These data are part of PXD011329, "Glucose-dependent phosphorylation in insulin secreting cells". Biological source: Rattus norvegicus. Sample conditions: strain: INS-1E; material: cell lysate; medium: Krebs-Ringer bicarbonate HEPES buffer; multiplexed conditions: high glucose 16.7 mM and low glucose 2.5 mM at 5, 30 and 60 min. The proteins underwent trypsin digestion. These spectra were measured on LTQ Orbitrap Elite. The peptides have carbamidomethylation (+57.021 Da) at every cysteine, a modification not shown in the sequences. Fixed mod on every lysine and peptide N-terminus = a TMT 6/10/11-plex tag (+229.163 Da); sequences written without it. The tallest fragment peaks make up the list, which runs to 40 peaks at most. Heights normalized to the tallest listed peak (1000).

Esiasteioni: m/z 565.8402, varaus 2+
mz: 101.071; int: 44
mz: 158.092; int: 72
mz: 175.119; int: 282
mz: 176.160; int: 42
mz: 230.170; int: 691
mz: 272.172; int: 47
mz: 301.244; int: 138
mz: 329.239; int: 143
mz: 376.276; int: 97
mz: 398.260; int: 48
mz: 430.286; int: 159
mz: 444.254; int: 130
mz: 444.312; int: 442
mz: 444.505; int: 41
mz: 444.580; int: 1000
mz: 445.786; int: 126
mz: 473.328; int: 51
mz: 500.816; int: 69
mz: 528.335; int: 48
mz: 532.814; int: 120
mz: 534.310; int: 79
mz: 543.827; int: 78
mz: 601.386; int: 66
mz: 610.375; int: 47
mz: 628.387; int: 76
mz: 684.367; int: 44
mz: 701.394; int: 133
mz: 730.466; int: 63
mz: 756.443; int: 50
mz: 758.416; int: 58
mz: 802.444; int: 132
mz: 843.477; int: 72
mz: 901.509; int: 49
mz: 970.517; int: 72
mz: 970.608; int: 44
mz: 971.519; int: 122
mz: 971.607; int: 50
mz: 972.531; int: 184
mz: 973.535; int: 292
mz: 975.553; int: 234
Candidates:
1) VTPTQSLR - 0.99
PTMs: only the fixed ones
Formula: C46[13C]4H88N13[15N]O15
Calculated mass: 1129.6658 Da
Share of listed intensity explained: 36%
Cleavages seen: 6 of 7
Neutral mass: 1129.666 Da
Residues the ladder does not order: P3-T4
Assignments: 175.119 = y1 | 701.394 = y6 | 802.444 = y7 | 329.239 = b1 | 430.286 = b2 | 628.387 = b4 | 756.443 = b5 | 843.477 = b6 | 158.092 = y1-NH3 | 684.367 = y6-NH3 | 610.375 = b4-H2O | 301.244 = a1 | 101.071 = imm(Q) | 230.170 = tag ion